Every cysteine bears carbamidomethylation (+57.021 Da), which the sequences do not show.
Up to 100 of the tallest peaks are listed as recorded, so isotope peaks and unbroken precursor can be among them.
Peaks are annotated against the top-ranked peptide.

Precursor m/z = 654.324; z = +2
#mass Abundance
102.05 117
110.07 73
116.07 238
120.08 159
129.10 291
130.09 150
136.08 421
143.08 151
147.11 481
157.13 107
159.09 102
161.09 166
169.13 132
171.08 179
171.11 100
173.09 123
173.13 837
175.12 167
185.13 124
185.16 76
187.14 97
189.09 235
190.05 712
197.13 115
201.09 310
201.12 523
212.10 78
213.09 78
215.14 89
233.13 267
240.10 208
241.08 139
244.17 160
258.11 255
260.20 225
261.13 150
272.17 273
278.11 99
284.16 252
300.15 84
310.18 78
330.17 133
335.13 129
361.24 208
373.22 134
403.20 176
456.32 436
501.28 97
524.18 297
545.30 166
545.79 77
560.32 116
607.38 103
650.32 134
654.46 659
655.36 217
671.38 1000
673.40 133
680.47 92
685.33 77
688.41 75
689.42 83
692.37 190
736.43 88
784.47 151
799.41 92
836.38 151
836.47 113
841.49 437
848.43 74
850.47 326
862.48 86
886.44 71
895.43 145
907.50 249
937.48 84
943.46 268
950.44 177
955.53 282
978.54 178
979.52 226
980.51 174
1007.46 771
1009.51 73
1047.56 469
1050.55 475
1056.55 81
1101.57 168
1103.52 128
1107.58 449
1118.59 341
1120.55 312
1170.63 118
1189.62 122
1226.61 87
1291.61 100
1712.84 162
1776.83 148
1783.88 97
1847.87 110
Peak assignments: Y immonium (136.08) | y_1 (175.12) | b_1 (190.05) | y_2 (272.17) | YNG internal (335.13) | y_3 (373.22) | y_4 (501.28) | b_4 (524.18) | y_6 (671.38) | y_7 (784.47) | y_8 (841.49) | y_9 (955.53) | y_10-NH3 (1101.57) | y_10 (1118.59)
Best match: (ac)-M(ox)YNGIGLQTPR (confident)
PTMs: acetylation on the N-terminus and oxidation on M1
Chemical formula: C56H90N16O18S
Monoisotopic mass: 1306.6340 Da
Bond coverage: 9 of 10
Precursor neutral mass: 1306.633 Da
Residues the ladder does not order: G6-L7

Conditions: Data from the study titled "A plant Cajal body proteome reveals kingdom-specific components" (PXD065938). Sample species: Nicotiana benthamiana. Conditions of this sample: material: leaf nuclear fractions and isolated Cajal bodies; extract: fluorescence-activated sorted nuclei and particles, crosslink reversed; method: label-free, Orbitrap Exploris 480, top20 HCD; pooled peak list. Cleaved with trypsin. Fragments with a clear isotope pattern were recalculated as singly charged ions.